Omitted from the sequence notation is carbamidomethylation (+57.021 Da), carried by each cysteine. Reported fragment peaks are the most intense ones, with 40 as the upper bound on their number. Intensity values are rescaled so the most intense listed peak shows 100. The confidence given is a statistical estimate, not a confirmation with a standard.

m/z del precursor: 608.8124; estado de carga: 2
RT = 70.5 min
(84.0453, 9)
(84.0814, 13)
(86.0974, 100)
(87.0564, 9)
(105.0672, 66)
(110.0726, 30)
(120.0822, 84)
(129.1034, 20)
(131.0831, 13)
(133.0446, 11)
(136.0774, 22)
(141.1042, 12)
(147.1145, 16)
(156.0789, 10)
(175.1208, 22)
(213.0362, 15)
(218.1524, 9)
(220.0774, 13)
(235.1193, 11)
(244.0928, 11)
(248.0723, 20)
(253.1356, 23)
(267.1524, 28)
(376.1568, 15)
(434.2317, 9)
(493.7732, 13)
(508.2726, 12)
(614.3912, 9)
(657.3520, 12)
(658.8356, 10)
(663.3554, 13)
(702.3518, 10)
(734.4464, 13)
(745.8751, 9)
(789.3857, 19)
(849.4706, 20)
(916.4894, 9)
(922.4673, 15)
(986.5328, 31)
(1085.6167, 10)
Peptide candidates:
  FFNNFLTDAK (prob. 0.70)
  other (prob. 0.30)
Measured neutral mass: 1215.610 Da
Explained peaks: 86.0974 = Imm-L/I, 120.0822 = Imm-F, 267.1524 = a2, 129.1034 = y1-H2O, 147.1145 = y1, 922.4673 = y8, 84.0814 = Imm-K-NH3, 218.1524 = y2, 434.2317 = y4, 87.0564 = Imm-N

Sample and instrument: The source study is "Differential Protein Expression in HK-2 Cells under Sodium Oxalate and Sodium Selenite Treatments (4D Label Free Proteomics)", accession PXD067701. The origin of the sample is Homo sapiens. Digestion of the proteins employed trypsin. MS instrument: Q Exactive | fragmentation: HCD.